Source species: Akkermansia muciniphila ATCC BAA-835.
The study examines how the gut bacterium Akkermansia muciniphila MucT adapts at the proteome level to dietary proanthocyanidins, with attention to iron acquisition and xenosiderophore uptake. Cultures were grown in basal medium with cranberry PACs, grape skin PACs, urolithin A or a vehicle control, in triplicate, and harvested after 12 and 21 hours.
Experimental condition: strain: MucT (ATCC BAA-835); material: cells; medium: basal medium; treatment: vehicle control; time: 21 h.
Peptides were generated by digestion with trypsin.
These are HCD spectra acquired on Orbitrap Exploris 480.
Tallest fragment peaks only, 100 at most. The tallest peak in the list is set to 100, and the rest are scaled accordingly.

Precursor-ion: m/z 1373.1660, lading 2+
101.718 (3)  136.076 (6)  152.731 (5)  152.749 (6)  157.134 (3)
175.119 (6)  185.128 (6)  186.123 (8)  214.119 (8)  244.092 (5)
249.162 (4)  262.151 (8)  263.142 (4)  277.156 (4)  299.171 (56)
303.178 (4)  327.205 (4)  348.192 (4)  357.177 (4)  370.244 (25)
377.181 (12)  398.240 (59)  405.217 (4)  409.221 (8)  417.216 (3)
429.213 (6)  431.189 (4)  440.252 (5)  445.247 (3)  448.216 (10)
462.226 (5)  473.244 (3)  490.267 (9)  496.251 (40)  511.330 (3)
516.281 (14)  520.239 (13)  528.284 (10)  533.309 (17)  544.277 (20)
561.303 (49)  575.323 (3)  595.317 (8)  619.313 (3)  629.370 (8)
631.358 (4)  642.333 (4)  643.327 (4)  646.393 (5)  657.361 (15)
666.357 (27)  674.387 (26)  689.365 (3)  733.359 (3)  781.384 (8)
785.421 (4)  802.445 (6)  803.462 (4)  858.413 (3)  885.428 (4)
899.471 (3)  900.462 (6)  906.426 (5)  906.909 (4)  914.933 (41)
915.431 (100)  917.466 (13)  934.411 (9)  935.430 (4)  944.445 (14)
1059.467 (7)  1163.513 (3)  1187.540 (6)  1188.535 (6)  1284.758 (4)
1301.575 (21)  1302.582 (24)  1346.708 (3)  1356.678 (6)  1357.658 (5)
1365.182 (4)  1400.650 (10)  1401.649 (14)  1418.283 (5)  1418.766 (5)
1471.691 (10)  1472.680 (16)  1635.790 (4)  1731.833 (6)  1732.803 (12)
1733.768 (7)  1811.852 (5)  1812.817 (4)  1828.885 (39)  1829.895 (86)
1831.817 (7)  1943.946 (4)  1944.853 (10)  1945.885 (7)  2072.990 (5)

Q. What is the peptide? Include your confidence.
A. ALNVYIQDPPYAVNQDYDAVSFSR [high]

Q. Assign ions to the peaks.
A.
398.240 → b4
299.171 → b3
561.303 → b5
914.933 → y16^2+
496.251 → y4
666.357 → y6
674.387 → b6
370.244 → a4
1302.582 → y11 isotope
1301.575 → y11
544.277 → b5-NH3
533.309 → a5
657.361 → b6-NH3
1401.649 → y12 isotope
944.445 → y8
520.239 → int YIQD
917.466 → b8
377.181 → int NVY
448.216 → int YAVN
528.284 → int PPYAV
1471.691 → y13
1400.650 → y12
490.267 → int LNVY
262.151 → y2
214.119 → int NV
595.317 → y5
186.123 → int NV-CO
409.221 → y3
781.384 → y7
1059.467 → y9
802.445 → b7
175.119 → y1
185.128 → b2
136.076 → Imm-Y
1188.535 → y10 isotope
1187.540 → y10
429.213 → int PPYA
906.426 → y16-NH3^2+
646.393 → a6
244.092 → int QD
357.177 → int IQD
785.421 → b7-NH3
249.162 → int YI-CO
277.156 → int YI
327.205 → int LNV
899.471 → b8-H2O
157.134 → a2

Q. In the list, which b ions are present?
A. b2, b3, b4, b5, b6, b7 and b8.